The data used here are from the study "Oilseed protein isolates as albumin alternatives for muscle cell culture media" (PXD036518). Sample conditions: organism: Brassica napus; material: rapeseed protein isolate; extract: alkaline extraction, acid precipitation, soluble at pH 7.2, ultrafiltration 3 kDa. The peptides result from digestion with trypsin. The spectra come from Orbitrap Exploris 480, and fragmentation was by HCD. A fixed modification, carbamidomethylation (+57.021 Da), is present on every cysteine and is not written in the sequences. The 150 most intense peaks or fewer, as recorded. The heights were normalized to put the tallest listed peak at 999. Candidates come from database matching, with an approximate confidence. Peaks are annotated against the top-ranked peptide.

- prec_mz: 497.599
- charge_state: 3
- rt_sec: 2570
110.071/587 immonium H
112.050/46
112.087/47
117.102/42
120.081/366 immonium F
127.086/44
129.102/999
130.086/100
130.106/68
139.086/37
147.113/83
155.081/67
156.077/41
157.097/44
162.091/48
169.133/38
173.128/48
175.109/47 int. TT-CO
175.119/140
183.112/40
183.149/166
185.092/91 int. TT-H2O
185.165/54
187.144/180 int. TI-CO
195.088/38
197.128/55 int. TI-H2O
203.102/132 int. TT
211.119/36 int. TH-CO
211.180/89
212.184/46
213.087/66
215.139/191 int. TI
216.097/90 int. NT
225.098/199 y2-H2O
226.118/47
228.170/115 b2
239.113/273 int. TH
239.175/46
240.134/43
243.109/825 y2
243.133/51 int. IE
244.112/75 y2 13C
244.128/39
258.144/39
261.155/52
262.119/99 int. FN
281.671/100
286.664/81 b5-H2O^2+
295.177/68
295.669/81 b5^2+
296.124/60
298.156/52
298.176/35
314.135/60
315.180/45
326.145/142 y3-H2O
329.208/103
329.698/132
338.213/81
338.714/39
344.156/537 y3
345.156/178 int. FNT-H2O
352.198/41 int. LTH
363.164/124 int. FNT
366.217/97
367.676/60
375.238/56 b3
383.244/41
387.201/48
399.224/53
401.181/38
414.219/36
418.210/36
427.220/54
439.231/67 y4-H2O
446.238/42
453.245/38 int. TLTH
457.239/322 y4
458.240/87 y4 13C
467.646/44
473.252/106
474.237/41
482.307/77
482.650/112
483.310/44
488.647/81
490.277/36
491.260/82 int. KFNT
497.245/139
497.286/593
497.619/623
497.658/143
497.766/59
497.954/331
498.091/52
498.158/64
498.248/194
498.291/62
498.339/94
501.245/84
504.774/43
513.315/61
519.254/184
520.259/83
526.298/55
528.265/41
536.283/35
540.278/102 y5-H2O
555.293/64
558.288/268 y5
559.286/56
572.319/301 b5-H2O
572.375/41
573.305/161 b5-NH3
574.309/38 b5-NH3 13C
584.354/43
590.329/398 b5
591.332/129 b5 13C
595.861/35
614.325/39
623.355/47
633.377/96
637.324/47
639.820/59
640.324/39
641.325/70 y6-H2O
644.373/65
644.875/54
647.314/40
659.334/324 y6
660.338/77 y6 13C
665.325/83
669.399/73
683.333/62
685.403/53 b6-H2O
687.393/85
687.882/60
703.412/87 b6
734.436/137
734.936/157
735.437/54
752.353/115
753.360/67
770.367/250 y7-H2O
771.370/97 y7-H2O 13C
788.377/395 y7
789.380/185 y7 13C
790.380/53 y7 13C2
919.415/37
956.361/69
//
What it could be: {"VKFNTIETTLTHS": "99%"}
Mods: none
Elemental formula: C66H107N17O22
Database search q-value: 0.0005
Measured neutral mass: 1489.775 Da
Termini: one end was not made by the enzyme
Order not shown by the fragments: V1-K2, N4-T5, H12-S13